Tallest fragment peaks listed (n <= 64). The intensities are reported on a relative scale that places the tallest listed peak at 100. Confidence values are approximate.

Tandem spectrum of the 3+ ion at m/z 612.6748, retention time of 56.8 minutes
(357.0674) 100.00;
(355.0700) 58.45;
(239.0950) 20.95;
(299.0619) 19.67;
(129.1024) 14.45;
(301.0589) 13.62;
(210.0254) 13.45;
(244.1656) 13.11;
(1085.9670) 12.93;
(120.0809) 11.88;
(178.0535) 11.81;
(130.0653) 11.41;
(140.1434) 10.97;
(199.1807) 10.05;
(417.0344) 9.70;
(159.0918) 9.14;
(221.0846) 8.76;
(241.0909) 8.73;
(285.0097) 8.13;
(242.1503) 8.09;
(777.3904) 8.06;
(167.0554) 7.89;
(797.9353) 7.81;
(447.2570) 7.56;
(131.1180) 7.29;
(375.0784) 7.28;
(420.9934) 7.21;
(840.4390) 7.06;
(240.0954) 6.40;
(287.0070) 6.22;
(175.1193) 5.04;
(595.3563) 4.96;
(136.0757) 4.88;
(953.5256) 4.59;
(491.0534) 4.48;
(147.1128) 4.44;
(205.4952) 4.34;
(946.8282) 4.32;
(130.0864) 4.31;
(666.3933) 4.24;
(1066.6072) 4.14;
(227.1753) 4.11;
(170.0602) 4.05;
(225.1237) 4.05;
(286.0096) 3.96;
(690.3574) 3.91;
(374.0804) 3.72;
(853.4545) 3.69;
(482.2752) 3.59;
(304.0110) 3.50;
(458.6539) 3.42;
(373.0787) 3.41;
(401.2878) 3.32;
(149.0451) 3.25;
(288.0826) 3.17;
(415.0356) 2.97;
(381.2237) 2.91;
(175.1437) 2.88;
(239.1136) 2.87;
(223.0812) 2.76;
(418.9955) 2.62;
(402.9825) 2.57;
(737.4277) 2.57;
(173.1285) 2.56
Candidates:
1. LQDDGIKLLCAALTHPK | 90%
Mods: none; Theoretical neutral mass: 1834.9975 Da; Precursor mass error: +2.8 ppm; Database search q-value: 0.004; Organism: Homo sapiens
Fragment matches:
147.1128	y1 +K
244.1656	y2 +P
381.2237	y3 +H
482.2752	y4 +T
595.3563	y5 +L
666.3933	y6 +A
737.4277	y7 +A
840.4390	y8 +C
953.5256	y9 +L
1066.6072	y10 +L
797.9353	y15(2+)
242.1503	b2 +LQ
129.1024	y1-H2O
130.0864	y1-NH3
853.4545	y16-NH3(2+)
225.1237	b2-NH3

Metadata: Taxon: Homo sapiens. Sample conditions: material: oocyte (single cell); time: germinal vesicle stage; treatment: none (immature). The proteins were cleaved with trypsin. Fragmentation was carried out by HCD, with Q Exactive HF as the instrument.